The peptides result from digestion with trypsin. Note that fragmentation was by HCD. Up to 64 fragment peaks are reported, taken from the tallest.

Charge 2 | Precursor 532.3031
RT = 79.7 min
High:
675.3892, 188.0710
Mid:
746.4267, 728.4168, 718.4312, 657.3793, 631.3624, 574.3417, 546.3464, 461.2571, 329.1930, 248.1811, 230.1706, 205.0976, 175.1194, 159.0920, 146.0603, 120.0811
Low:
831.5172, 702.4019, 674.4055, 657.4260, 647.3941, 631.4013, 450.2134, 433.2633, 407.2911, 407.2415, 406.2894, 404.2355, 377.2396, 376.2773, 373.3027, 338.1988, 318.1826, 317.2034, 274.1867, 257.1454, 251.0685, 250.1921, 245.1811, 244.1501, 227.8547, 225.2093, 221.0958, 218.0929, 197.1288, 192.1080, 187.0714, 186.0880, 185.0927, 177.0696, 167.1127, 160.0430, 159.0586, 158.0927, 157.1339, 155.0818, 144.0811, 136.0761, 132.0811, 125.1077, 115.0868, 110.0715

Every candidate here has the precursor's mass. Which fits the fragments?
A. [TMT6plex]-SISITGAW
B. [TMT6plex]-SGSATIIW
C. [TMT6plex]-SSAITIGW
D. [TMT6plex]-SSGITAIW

D. Totals of matched b and y ions: 2 for A, 5 for B, 3 for C and 8 for D.

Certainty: 0.99
Labelled peaks:
205.0976 y1+
318.1826 y2+
317.2034 b1+
404.2355 b2+
461.2571 b3+
574.3417 b4+
675.3892 b5+
746.4267 b6+
657.3793 b5-H2O+
728.4168 b6-H2O+
433.2633 a3+
546.3464 a4+
647.3941 a5+
718.4312 a6+
159.0920 imm(W)
230.1706 whole tag